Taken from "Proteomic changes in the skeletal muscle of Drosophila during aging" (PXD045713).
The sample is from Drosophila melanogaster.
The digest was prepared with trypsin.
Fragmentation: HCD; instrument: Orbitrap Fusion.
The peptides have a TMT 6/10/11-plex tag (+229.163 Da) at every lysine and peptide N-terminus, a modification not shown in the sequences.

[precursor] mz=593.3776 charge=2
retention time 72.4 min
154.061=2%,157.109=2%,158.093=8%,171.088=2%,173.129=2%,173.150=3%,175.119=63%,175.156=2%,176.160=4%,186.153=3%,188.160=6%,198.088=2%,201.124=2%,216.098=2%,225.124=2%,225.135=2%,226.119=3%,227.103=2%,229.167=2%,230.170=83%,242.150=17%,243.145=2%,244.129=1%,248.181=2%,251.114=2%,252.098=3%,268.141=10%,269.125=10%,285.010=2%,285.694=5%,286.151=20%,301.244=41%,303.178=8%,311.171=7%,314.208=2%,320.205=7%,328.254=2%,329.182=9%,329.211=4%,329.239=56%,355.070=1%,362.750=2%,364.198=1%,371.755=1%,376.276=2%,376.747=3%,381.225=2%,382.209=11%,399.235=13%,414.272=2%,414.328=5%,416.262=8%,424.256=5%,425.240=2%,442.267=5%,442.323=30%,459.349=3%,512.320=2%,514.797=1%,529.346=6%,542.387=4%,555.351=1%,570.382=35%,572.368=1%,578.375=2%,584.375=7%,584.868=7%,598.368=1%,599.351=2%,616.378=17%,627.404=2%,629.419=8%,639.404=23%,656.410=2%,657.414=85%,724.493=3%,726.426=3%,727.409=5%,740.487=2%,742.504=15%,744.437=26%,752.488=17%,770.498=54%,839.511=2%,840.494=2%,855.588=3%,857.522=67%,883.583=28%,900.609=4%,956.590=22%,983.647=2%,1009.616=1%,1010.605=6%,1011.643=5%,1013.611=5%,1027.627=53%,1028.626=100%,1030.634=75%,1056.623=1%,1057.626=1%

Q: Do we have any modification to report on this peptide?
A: The answer is no.

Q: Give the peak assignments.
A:
157.109	y(1)-H2O+
158.093	y(1)-NH3+
173.129	internal SI-CO
175.119	y(1)+
198.088	internal QS-H2O
201.124	internal SI
216.098	internal QS
230.170	whole tag
242.150	internal IQ
286.151	y(2)-NH3+
301.244	a(1)+
303.178	y(2)+
311.171	internal IQS-H2O
314.208	internal SIL
329.182	internal IQS
329.239	b(1)+
399.235	y(3)-NH3+
414.328	a(2)+
416.262	y(3)+
442.267	internal IQSI
442.323	b(2)+
512.320	y(4)-NH3+
529.346	y(4)+
542.387	a(3)+
570.382	b(3)+
584.375	precursor-H2O++
584.868	precursor-NH3++
598.368	y(5)-H2O+
599.351	y(5)-NH3+
616.378	y(5)+
629.419	a(4)+
639.404	b(4)-H2O+
657.414	b(4)+
726.426	y(6)-H2O+
727.409	y(6)-NH3+
742.504	a(5)+
744.437	y(6)+
752.488	b(5)-H2O+
770.498	b(5)+
839.511	y(7)-H2O+
840.494	y(7)-NH3+
855.588	a(6)+
857.522	y(7)+
883.583	b(6)+
983.647	a(7)+
1011.643	b(7)+

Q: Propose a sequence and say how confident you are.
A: VIQSILQR [99%]

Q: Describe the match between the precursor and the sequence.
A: Theoretical m/z 593.3795; mass error -3.2 ppm.

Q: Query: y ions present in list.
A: y1, y2, y3, y4, y5, y6 and y7.